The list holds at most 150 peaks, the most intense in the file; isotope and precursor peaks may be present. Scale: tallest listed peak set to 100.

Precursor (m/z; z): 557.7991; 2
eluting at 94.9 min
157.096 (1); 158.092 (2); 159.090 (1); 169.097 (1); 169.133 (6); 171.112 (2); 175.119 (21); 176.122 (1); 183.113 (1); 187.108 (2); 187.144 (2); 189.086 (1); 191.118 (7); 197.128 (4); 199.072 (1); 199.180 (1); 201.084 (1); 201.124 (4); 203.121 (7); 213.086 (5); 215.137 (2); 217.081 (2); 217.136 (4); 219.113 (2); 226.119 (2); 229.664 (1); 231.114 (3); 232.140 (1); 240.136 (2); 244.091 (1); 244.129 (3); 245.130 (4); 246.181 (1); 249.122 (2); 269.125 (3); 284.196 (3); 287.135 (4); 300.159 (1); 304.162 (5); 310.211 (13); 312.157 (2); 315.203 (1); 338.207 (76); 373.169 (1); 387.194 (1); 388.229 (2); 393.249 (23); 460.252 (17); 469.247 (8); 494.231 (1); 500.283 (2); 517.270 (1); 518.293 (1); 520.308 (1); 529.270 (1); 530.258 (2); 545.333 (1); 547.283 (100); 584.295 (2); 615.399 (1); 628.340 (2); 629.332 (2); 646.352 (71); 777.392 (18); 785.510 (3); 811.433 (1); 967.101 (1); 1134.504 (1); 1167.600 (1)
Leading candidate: [Gln->pyro-Glu]-QLLMVSGVER
Estimated confidence: confident, 99%
Formula: C48H83N13O15S; Calculated monoisotopic mass: 1113.5852 Da; Mass error: -1.4 ppm; Explained intensity: 79%; Backbone bonds with an ion: 6 of 9; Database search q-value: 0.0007; Species: Priestia megaterium; Stretches of unproven order: Q1-L3, G7-V8
Fragment annotation:
157.096	internal-GV
158.092	y1-NH3
169.097	internal-VS-H2O
175.119	y1
176.122	y1 isotope
187.108	internal-VS
197.128	a2
203.121	internal-MV-CO
217.136	internal-LM-CO
226.119	internal-VSG-H2O
231.114	internal-MV
244.129	internal-VSG
245.130	internal-LM
287.135	y2-NH3
304.162	y2
310.211	a3
338.207	b3
373.169	internal-SGVE
460.252	y4
469.247	b4
529.270	y5-H2O
530.258	y5-NH3
547.283	y5
628.340	y6-H2O
646.352	y6
777.392	y7
811.433	b8

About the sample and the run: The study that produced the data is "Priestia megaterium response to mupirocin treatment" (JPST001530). The sample derives from Priestia megaterium NBRC 15308 = ATCC 14581. Sample details: strain: NBRC 15308 (ATCC 14581). Enzymatic digestion was performed using trypsin. Instrument = Q Exactive.